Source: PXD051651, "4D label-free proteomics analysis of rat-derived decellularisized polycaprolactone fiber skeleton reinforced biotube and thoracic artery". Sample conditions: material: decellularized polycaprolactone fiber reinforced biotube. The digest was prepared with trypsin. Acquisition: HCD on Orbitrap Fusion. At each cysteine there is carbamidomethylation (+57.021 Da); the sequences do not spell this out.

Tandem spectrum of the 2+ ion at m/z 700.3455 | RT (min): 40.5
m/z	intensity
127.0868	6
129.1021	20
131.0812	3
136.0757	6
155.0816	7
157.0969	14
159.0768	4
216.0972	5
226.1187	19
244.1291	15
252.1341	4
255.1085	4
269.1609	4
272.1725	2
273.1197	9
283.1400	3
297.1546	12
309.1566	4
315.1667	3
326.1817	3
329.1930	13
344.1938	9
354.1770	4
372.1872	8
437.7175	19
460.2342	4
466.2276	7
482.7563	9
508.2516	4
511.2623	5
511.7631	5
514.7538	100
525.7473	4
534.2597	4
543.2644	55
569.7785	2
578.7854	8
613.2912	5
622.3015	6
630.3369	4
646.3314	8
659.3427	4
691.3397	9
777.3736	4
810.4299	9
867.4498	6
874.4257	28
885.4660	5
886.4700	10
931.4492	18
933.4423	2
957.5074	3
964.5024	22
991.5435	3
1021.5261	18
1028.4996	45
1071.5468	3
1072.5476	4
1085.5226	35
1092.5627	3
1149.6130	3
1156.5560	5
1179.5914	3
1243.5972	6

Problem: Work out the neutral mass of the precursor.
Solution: Neutral mass = 2 × (m/z − 1.00728) = 1398.676 Da.

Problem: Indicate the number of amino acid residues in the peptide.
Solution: Its length is 15 residues.

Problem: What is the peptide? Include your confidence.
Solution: GVSAGPGPM(ox)GLMGPR
ID confidence: high, 95%

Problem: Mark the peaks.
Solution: internal-GP-CO 127.0868 | a2 129.1021 | internal-SA-CO 131.0812 | internal-GP 155.0816 | b2 157.0969 | internal-SA 159.0768 | internal-SAG 216.0972 | b3-H2O 226.1187 | b3 244.1291 | internal-PGP 252.1341 | y2 272.1725 | internal-AGPG 283.1400 | b4-H2O 297.1546 | internal-GPGP 309.1566 | b4 315.1667 | y3 329.1930 | a5 344.1938 | b5-H2O 354.1770 | b5 372.1872 | y8²⁺ 437.7175 | y4 460.2342 | y9²⁺ 466.2276 | y10-CH4SO²⁺ 482.7563 | b7-H2O 508.2516 | y11-CH4SO²⁺ 511.2623 | y11-CH4SO²⁺+i 511.7631 | y10²⁺ 514.7538 | y11²⁺ 543.2644 | y12²⁺ 578.7854 | y13-H2O²⁺ 613.2912 | y13²⁺ 622.3015 | y6 630.3369 | parent-H2O²⁺ 691.3397 | y7 777.3736 | y8-CH4SO 810.4299 | y9-CH4SO 867.4498 | y8 874.4257 | y9 931.4492 | y10-CH4SO 964.5024 | y11-CH4SO 1021.5261 | y10 1028.4996 | y11 1085.5226 | y12-CH4SO 1092.5627 | y12 1156.5560 | y13-CH4SO 1179.5914 | y13 1243.5972

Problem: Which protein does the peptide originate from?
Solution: Collagen alpha-2(I) chain (Col1a2, P02466), residues 91 to 105.

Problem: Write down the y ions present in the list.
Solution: y2, y3, y4, y6, y7, y8, y9, y10, y11, y12 and y13.

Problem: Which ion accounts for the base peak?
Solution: The ion at m/z 514.7538 is y10²⁺, corresponding to the last 10 residues (PGPMGLMGPR), charge 2+.

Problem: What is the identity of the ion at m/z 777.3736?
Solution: At m/z 777.3736: y7, corresponding to the last 7 residues (MGLMGPR), charge 1+.